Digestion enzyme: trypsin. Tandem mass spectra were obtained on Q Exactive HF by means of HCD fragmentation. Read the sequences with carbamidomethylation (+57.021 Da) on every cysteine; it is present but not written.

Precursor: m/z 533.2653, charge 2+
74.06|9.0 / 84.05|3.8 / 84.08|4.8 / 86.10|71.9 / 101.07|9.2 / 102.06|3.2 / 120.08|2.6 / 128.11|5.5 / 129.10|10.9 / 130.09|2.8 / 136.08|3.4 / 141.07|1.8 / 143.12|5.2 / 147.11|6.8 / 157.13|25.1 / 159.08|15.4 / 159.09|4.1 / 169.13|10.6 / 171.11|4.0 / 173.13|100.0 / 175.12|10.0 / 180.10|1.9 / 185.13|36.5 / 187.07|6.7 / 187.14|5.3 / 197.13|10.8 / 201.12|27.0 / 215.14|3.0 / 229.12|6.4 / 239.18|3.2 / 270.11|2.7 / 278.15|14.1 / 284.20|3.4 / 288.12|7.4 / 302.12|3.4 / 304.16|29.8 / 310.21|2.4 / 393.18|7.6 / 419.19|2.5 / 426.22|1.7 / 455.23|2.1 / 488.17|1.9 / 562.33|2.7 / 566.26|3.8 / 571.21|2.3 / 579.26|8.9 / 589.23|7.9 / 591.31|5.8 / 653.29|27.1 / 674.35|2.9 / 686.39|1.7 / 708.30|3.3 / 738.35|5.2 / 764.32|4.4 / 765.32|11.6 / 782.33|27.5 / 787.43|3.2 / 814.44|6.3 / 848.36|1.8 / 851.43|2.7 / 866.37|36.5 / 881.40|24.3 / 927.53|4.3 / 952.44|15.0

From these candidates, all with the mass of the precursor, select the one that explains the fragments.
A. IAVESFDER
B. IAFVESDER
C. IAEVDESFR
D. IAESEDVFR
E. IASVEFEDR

Choice A, IAVESFDER.

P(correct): 99%
Peaks accounted for: 84.05: imm E-18 | 86.10: imm L/I | 102.06: imm E | 120.08: imm F | 143.12: int AV-28 | 157.13: a2 | 171.11: int AV | 175.12: y1 | 185.13: b2 | 201.12: int VE-28 | 229.12: int VE | 284.20: b3 | 304.16: y2 | 419.19: y3 | 566.26: y4 | 653.29: y5 | 764.32: y6-18 | 782.33: y6 | 881.40: y7 | 952.44: y8